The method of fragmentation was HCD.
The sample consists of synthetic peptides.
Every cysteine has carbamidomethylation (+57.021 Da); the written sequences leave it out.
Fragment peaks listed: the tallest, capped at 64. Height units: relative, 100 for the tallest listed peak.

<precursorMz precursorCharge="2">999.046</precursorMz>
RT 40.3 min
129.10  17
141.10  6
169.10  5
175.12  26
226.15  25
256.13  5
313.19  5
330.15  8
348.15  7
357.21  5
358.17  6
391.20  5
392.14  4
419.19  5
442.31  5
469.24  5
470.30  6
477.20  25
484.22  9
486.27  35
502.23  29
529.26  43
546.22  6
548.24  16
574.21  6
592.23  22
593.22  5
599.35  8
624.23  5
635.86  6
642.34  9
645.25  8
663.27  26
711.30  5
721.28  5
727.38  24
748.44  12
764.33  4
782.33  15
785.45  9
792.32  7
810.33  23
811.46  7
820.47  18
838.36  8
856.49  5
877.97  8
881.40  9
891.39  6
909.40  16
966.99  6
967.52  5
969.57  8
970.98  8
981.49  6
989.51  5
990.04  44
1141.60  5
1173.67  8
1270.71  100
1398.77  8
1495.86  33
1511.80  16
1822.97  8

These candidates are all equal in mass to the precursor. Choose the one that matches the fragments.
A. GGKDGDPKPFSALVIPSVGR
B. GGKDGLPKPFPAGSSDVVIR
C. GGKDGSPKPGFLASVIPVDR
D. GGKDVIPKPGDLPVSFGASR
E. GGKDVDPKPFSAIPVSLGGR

C

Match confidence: 0.99
Ion assignments:
y1 175.12
y4 486.27
y5 599.35
y7 785.45
y8 856.49
y9 969.57
y11 1173.67
y12 1270.71
y12^2 635.86
y14 1495.86
y14^2 748.44
y16^2 820.47
y17^2 877.97
b4 358.17
b6 502.23
b8 727.38
b12 1141.60
b19 1822.97
y4-NH3 469.24
y16-H2O^2 811.46
b6-H2O 484.22
parent-H2O^2 990.04
int. PK 226.15
int. SPK 313.19